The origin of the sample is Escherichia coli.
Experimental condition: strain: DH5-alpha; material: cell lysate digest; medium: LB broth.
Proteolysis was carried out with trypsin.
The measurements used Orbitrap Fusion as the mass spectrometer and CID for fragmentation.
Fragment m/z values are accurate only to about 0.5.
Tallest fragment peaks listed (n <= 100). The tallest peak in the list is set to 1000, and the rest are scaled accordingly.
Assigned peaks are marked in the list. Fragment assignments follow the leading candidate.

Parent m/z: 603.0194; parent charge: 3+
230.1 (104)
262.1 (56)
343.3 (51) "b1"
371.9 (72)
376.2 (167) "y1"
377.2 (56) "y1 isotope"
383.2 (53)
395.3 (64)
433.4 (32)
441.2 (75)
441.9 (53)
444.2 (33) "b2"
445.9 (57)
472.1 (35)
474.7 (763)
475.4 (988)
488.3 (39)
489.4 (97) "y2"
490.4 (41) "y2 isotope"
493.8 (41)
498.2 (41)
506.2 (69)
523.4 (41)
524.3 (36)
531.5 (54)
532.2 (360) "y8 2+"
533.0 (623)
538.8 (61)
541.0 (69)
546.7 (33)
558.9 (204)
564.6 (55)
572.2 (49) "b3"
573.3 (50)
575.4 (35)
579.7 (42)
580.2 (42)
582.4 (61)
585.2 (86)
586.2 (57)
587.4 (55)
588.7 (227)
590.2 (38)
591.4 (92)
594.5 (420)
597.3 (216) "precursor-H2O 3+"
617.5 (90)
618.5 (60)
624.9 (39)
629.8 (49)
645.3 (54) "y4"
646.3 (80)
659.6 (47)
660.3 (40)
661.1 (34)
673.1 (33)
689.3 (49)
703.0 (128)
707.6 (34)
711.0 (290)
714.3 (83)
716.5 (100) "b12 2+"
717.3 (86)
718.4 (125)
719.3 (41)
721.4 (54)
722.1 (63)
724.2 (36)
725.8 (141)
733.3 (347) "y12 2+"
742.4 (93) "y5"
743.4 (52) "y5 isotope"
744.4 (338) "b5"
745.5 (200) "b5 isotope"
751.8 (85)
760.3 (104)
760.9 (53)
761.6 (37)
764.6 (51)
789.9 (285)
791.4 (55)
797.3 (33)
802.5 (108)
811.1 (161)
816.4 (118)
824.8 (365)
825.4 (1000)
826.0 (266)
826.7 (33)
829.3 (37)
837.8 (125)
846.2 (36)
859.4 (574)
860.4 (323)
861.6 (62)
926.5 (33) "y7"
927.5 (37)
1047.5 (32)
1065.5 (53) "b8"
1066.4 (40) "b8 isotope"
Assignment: [+229.1629]-ITQGDDLAPGVLK[+229.1629] plus a sodium ion in place of a proton (+21.982 Da), site not determined [good]
Source protein: DNA-directed RNA polymerase subunit beta (rpoB, P0A8V4)
Organism: Escherichia coli